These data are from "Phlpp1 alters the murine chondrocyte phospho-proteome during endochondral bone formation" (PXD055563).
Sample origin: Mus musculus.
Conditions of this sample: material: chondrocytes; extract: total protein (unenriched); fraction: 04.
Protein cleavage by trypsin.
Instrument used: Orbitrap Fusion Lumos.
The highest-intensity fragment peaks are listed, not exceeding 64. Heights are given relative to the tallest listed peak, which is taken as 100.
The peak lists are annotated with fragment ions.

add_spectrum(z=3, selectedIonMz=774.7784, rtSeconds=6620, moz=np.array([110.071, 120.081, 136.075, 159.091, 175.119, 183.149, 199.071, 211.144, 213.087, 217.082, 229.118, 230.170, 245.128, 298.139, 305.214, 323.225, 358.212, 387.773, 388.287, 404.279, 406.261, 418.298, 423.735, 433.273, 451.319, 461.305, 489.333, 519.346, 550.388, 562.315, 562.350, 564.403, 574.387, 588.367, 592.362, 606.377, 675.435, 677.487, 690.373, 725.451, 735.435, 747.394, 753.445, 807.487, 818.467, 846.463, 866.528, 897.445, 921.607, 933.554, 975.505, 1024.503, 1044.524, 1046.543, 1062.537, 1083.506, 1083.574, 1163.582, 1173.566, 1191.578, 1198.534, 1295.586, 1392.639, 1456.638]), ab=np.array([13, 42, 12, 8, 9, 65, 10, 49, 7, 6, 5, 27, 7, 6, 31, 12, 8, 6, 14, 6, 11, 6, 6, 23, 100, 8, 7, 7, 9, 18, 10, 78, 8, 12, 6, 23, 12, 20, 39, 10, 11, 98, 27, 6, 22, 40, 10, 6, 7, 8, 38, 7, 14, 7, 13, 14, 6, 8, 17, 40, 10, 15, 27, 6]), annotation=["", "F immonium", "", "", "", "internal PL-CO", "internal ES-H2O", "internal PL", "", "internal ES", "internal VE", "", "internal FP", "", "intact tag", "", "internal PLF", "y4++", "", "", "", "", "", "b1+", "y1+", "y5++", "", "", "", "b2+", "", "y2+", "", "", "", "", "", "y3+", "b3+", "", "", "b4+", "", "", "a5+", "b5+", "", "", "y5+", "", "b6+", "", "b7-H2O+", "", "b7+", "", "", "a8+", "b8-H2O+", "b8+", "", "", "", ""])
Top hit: (+304.21)-QEQGVESEPLFPILK(+304.21) - 99%
Mods: a TMTpro tag on the N-terminus and a TMTpro tag on K15
Elemental formula: C94[13C]14H174N20[15N]4O31
Calculated monoisotopic mass: 2321.3128 Da
Error: +0.2 ppm
Bond coverage: 13 of 14
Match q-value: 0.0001
Source protein: Splicing factor Cactin (Cactin, Q9CS00)
Location: 492-506
Species: Mus musculus
Measured neutral mass: 2321.313 Da
Likely also present: (+304.21)-TISFIPPDGEFELM(+15.99)SYR/3 at m/z 774.73, with y1+ 175.119, b2+ 519.346, b3+ 606.377, b4+ 753.445, b5+ 866.528, y12+ 1456.638